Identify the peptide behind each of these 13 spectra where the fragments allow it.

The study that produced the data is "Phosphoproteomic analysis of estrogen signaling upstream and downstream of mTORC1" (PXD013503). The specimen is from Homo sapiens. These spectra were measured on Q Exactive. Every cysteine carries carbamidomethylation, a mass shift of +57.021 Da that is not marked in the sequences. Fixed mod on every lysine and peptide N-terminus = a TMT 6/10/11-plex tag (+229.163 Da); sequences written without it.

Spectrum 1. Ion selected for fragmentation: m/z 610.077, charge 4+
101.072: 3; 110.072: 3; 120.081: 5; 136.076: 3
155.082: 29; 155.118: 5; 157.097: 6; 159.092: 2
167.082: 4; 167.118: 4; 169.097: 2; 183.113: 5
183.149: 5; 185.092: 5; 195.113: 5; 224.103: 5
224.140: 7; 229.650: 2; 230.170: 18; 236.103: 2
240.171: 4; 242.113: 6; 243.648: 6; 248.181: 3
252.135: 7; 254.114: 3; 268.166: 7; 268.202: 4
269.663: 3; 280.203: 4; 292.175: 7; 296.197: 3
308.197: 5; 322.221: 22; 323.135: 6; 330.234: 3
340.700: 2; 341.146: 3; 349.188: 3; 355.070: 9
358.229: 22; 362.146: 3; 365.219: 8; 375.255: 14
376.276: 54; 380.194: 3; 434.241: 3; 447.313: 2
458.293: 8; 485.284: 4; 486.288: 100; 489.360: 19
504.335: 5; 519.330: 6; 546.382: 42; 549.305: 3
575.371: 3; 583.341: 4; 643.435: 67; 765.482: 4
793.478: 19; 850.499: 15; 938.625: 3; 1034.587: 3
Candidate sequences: {"QQPPLGPSSS[Phospho]LLS[Phospho]LPGLK": "speculative", "QQPPLGPSS[Phospho]SLLS[Phospho]LPGLK": "speculative", "QQPPLGPSS[Phospho]S[Phospho]LLSLPGLK": "speculative", "QQPPLGPS[Phospho]SSLLS[Phospho]LPGLK": "speculative"}
Too few site-determining ions to place the modification firmly.
Protein match: TBC1 domain family member 10B (TBC1D10B, Q4KMP7)
Position in protein: 649-666
Fragment assignments (top candidate): immonium Q 101.072, internal GP 155.082, internal PS-CO 157.097, internal PS-H2O 167.082, internal PP-CO 167.118, internal PS 185.092, internal PP 195.113, internal GPS-H2O 224.103, whole tag 230.170, internal GPS 242.113, internal PLG 268.166, internal PPL 308.197, y4(2+) 322.221, a1 330.234, b1 358.229, internal PPLG 365.219, y1 376.276, a2 458.293, b2 486.288, y2 489.360, y3 546.382, internal PPLGPS 549.305, b3 583.341, y4 643.435, a5 765.482, b5 793.478, b6 850.499, y7-H3PO4 938.625, b8 1034.587

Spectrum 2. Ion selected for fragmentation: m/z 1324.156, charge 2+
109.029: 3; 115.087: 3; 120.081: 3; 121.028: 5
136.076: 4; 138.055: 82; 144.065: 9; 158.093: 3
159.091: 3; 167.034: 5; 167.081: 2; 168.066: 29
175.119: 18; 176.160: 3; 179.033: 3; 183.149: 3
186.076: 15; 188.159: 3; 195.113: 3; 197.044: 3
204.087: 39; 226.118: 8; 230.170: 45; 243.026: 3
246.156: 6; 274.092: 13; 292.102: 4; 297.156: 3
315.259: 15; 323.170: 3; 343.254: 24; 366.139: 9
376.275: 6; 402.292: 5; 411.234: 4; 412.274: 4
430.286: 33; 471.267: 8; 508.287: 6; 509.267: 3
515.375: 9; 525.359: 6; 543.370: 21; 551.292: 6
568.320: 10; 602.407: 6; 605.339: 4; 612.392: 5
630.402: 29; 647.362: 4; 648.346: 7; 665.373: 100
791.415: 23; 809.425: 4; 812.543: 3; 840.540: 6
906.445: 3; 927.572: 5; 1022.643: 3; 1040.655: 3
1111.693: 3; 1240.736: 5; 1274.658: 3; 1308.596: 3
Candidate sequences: unknown

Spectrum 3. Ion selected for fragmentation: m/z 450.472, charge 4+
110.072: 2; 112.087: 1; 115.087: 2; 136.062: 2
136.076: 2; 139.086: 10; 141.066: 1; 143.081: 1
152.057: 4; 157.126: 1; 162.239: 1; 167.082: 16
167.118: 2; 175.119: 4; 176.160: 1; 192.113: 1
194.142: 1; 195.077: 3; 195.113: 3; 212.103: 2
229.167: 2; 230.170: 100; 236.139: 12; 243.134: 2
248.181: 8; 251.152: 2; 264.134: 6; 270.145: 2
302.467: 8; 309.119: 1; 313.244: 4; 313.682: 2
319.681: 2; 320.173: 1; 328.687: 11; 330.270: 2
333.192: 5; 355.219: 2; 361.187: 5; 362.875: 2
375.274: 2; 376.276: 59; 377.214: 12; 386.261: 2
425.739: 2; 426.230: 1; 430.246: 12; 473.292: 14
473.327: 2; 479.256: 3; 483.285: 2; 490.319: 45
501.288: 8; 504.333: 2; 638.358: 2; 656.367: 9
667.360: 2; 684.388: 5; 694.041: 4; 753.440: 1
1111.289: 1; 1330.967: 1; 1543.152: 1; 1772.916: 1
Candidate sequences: {"RNSS[Phospho]PPPS[Phospho]PNK": "good", "RNS[Phospho]SPPPS[Phospho]PNK": "speculative"}
Too few site-determining ions to place the modification firmly.
Calculated monoisotopic mass: 1797.8582 Da
Backbone bonds with an ion: 4 of 10
Protein match: Plasma membrane calcium-transporting ATPase 1 (ATP2B1, P20020)
Position in protein: 1175-1185
Fragment assignments (top candidate): immonium R-NH3 112.087, whole tag 230.170, b4-H3PO4(2+) 328.687, y1 376.276, b5-H3PO4(2+) 377.214, b1 386.261, b6-H3PO4(2+) 425.739, y5(2+) 426.230, y2-NH3 473.292, b2-NH3 483.285, y2 490.319, b4-H3PO4 656.367, b5-H3PO4 753.440

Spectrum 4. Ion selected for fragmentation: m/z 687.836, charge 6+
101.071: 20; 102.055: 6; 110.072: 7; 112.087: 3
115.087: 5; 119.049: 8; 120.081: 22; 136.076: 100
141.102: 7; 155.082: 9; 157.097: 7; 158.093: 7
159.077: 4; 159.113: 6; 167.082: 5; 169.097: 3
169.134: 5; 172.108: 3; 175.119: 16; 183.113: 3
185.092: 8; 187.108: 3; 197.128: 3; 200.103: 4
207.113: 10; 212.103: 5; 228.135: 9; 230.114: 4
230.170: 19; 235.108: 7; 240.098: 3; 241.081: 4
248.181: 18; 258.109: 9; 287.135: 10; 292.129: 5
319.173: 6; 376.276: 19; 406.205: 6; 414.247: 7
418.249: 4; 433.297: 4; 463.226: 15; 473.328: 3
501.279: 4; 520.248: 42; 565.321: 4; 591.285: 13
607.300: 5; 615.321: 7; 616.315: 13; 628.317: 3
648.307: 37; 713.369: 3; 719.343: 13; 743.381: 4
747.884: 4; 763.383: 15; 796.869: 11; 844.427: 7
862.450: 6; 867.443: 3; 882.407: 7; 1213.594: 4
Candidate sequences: not identified

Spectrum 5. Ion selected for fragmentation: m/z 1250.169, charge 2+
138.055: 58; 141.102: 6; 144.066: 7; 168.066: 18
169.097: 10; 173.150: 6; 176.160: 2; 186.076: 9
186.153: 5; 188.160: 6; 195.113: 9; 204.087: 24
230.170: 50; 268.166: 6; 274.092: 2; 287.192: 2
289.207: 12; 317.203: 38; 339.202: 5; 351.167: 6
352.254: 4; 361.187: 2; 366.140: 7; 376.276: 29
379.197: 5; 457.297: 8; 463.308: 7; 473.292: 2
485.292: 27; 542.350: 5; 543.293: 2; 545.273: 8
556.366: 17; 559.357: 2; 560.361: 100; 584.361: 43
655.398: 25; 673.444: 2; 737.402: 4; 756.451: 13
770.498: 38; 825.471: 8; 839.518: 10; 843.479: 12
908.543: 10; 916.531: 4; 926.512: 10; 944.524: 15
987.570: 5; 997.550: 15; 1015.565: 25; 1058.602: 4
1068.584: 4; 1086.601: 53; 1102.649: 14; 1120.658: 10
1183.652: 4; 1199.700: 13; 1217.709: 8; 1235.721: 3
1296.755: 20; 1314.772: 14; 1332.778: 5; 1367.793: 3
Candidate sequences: no reliable match

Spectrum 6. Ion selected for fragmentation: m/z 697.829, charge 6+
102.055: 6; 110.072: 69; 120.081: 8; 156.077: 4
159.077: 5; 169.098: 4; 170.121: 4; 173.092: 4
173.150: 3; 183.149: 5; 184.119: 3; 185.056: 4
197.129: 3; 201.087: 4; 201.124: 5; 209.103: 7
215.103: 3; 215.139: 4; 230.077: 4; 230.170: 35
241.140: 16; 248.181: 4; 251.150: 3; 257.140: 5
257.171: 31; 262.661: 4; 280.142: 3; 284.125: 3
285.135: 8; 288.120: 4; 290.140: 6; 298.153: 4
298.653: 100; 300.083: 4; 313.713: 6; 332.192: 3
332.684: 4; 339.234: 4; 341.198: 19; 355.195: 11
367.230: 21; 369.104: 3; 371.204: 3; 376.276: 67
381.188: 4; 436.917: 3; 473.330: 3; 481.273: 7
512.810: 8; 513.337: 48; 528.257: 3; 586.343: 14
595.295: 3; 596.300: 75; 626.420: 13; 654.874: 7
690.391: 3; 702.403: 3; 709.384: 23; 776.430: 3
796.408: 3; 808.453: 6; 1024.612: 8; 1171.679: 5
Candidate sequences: no peptide assigned

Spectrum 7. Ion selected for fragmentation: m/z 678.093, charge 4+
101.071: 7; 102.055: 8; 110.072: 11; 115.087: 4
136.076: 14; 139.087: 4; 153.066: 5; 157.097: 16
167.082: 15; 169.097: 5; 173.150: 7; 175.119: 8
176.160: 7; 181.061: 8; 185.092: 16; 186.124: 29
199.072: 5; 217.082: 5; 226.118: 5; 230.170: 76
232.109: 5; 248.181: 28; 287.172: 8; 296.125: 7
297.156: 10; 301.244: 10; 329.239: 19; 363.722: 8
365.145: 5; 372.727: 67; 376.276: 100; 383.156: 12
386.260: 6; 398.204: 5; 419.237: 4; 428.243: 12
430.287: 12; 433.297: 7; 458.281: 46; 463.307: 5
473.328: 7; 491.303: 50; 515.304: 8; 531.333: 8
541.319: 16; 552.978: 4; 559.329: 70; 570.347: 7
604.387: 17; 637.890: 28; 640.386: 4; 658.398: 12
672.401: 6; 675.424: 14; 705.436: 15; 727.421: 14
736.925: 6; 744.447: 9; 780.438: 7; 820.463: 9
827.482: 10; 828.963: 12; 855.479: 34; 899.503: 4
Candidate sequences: no reliable match

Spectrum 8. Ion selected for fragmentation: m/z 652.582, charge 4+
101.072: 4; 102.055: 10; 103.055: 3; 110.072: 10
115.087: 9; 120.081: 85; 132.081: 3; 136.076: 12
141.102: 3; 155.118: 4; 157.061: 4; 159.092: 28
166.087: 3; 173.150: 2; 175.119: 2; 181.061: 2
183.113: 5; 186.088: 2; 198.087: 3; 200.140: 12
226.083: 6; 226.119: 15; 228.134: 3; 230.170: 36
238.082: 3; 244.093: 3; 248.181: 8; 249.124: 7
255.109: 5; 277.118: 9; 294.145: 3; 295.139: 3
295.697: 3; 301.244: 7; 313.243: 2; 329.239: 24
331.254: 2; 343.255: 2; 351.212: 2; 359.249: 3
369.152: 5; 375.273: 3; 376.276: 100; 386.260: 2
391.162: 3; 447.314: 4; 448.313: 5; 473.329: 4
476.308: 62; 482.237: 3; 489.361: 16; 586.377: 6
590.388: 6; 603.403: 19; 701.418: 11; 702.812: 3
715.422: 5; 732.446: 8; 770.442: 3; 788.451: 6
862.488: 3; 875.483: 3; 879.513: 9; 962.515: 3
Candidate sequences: not identified

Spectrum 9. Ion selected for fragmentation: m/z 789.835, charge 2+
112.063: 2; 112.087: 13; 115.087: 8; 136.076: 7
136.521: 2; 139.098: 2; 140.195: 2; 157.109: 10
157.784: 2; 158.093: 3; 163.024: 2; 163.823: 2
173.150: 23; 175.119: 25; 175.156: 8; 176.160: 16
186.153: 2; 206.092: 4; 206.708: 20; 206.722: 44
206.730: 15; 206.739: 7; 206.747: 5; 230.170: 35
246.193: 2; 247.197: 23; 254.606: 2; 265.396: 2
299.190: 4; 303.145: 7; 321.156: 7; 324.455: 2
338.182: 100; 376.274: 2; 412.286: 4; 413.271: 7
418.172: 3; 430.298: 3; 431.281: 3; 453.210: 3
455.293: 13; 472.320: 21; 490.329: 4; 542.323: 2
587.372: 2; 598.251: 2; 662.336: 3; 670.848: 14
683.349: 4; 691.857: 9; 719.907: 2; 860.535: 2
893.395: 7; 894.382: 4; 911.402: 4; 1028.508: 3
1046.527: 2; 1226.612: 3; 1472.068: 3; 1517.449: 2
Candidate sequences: {"S[Phospho]RSYS[Phospho]RDYR": "fair", "S[Phospho]RS[Phospho]YSRDYR": "speculative", "SRS[Phospho]YS[Phospho]RDYR": "speculative", "S[Phospho]RSY[Phospho]SRDYR": "speculative"}
Too few site-determining ions to place the modification firmly.
Protein match: Transformer-2 protein homolog beta (TRA2B, P62995)
Position in protein: 83-91
Fragment assignments (top candidate): immonium R-NH3 112.087, immonium Y 136.076, y1-H2O 157.109, y1-NH3 158.093, y1 175.119, whole tag 230.170, y2-NH3 321.156, y2 338.182, y3 453.210, b2-H3PO4 455.293, b3-H3PO4 542.323, b6-H3PO4 1028.508

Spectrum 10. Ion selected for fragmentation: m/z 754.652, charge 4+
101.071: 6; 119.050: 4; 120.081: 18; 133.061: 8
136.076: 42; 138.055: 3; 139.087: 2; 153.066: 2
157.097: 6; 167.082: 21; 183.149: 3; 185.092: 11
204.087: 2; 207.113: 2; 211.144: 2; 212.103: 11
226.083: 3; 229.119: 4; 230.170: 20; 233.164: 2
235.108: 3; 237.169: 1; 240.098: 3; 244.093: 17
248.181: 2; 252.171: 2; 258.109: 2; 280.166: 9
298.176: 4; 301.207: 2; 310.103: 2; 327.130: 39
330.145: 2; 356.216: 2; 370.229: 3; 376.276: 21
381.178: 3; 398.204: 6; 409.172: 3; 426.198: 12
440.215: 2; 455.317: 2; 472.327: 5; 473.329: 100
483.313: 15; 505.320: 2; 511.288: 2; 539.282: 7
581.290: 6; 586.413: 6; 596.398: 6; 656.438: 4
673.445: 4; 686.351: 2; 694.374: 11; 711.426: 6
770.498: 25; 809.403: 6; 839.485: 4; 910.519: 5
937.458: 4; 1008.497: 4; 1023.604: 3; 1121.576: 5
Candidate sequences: {"AS[Phospho]LLDQALPNDVLFSSTYPSLPK selected as M+1": "good"}
Calculated monoisotopic mass: 3013.5819 Da
Backbone bonds with an ion: 12 of 22
Protein match: Signal-induced proliferation-associated 1-like protein 1 (SIPA1L1, O43166)
Position in protein: 1602-1624
Fragment assignments: immonium Q 101.071, immonium F 120.081, immonium Y 136.076, internal PS-CO 157.097, internal PS-H2O 167.082, internal LP-CO 183.149, internal PS 185.092, internal FS-CO 207.113, internal LP 211.144, internal PN 212.103, internal LD 229.119, whole tag 230.170, internal FS 235.108, y2(2+) 237.169, internal DQ 244.093, internal PSL-H2O 280.166, internal PSL 298.176, b1 301.207, internal PND 327.130, b2-H3PO4 370.229, y1 376.276, internal PNDV 426.198, a2 440.215, y2-H2O 455.317, y2 473.329, b3-H3PO4 483.313, internal PNDVL 539.282, b3 581.290, y3 586.413, b4-H3PO4 596.398, y4 673.445, internal PNDVLF 686.351, b4 694.374, b5-H3PO4 711.426, y5 770.498, b5 809.403, b6-H3PO4 839.485, b7-H3PO4 910.519, b6 937.458, b7 1008.497, b8-H3PO4 1023.604, b8 1121.576

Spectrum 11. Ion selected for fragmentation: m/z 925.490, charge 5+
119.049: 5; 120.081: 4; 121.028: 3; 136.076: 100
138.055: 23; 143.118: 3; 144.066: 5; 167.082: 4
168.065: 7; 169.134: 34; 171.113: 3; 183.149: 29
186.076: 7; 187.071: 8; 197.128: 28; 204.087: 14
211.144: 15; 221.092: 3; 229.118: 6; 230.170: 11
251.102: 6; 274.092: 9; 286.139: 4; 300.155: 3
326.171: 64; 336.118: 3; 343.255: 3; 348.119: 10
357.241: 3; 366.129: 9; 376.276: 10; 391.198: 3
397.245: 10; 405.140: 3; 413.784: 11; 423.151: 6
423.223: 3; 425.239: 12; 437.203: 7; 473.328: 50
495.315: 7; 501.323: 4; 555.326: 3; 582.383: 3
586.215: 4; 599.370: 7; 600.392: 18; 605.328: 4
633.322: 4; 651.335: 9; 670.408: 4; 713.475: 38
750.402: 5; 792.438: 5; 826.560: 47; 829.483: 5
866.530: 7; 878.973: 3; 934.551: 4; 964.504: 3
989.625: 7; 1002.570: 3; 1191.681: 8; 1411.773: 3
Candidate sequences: no peptide assigned

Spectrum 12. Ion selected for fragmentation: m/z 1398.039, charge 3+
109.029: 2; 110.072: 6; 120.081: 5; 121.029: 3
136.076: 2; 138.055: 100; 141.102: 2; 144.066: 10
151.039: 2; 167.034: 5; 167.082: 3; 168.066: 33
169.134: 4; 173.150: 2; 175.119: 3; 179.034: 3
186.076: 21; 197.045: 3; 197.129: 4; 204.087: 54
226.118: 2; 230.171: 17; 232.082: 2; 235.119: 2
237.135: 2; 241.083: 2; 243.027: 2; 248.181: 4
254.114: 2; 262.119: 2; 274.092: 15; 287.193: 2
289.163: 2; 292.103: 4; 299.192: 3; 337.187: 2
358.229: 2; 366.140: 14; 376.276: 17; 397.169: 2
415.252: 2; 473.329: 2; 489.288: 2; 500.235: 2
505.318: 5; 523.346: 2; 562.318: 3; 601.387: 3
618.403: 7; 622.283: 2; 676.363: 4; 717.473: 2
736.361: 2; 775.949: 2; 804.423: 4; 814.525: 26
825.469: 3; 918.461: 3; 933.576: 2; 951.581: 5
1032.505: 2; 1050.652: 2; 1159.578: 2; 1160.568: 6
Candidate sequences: not identified

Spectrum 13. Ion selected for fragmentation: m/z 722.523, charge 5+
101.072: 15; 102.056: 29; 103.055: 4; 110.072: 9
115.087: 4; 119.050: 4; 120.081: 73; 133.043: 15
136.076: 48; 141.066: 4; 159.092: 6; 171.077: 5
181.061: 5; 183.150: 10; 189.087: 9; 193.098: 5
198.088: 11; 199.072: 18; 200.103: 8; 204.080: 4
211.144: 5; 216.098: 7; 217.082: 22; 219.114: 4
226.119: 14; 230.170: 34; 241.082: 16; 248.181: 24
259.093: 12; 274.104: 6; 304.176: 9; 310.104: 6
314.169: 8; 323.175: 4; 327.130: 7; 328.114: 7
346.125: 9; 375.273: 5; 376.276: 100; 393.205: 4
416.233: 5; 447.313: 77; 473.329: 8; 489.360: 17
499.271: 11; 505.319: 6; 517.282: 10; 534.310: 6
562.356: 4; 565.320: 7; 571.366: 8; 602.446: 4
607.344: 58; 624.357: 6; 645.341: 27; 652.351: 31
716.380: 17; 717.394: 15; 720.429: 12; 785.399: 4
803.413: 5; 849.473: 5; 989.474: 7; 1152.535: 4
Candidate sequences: none found